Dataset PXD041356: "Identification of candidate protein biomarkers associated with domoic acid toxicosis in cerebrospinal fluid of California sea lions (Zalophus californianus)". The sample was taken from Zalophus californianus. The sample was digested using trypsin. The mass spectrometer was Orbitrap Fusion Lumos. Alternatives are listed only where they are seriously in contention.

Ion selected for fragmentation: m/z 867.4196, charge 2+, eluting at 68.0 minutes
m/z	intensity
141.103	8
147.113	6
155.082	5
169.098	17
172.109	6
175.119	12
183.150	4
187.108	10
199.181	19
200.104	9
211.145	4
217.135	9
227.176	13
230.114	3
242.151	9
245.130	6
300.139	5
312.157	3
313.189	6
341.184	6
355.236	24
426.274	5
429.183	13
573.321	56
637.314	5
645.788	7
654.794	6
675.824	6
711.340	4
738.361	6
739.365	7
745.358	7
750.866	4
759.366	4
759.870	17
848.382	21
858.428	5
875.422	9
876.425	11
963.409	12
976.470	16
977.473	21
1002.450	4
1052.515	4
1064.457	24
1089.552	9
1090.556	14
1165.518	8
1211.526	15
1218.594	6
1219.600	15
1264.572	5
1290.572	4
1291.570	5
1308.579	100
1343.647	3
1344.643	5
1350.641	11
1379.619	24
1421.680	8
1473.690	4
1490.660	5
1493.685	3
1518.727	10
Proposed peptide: LLQAPFTDCGDGPMLR
Posterior probability: 99%
Could also be: none
Formula: C75H120N20O23S2 | Intensity explained: 61% | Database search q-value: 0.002 | From protein: Inositol 1,4,5-trisphosphate receptor (ITPR1, A0A6J2CFP8) | Position in protein: 522-537 | Neutral mass: 1732.825 Da
Explained peaks:
1308.579: y_12
573.321: y_5
1379.619: y_13
1064.457: y_10
355.236: b_3
848.382: y_8
199.181: a_2
169.098: AP internal
1211.526: y_11
227.176: b_2
175.119: y_1
963.409: y_9
200.104: QA internal
217.135: PF-CO internal
242.151: LQ internal
141.103: AP-CO internal
645.788: y_12-H2O++
245.130: PF internal
654.794: y_12++
172.109: QA-CO internal
313.189: LQA internal
155.082: GP internal
426.274: b_4
858.428: precursor-H2O++
1490.660: y_14-NH3
1291.570: y_12-H2O M+1
1290.572: y_12-H2O